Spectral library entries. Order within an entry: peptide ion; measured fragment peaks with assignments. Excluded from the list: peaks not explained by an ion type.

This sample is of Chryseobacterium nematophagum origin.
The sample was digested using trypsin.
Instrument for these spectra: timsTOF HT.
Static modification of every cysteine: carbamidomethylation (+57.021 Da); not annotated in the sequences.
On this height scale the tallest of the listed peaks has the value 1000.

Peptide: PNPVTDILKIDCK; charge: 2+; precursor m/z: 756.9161
212.104		14 (b2)
291.145		15 (b3-H2O)
307.144		35 (y2)
309.156		17 (b3)
380.228		11 (a4)
408.223		35 (b4)
413.203		28 (int(PVTD))
422.169		28 (y3)
509.271		13 (b5)
526.288		22 (int(PVTDI))
535.253		44 (y4)
553.300		25 (y9^2+)
624.298		30 (b6)
639.372		18 (int(PVTDIL))
642.357		16 (y11-H2O^2+)
663.349		90 (y5)
737.387		23 (b7)
776.431		85 (y6)
850.462		22 (b8)
889.516		53 (y7)
1004.545		65 (y8)
1087.581		15 (y9-H2O)
1091.653		12 (b10)
1105.592		166 (y9)
1204.659		13 (y10)
1284.689		11 (y11-NH3)
1301.715		761 (y11)
1366.714		11 (b12)
1397.731		32 (y12-H2O)
1415.759		156 (y12)
1512.809		1000 (precursor)
Match confidence: near certain, 99%

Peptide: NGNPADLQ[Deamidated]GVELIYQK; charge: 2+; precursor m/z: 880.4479
286.115		118 (b3)
438.233		220 (y3)
551.319		63 (y4)
583.275		44 (int(PADLQ[Deamidated]G))
664.400		43 (y5)
665.291		83 (b7-NH3)
682.309		64 (b7)
793.449		159 (y6)
794.917		62 (y14^2+)
811.358		119 (b8)
949.533		195 (y8)
967.457		44 (b10)
1078.583		60 (y9)
1191.664		126 (y10)
1456.758		75 (y13-H2O)
1474.782		1000 (y13)
Match confidence: near certain, 99%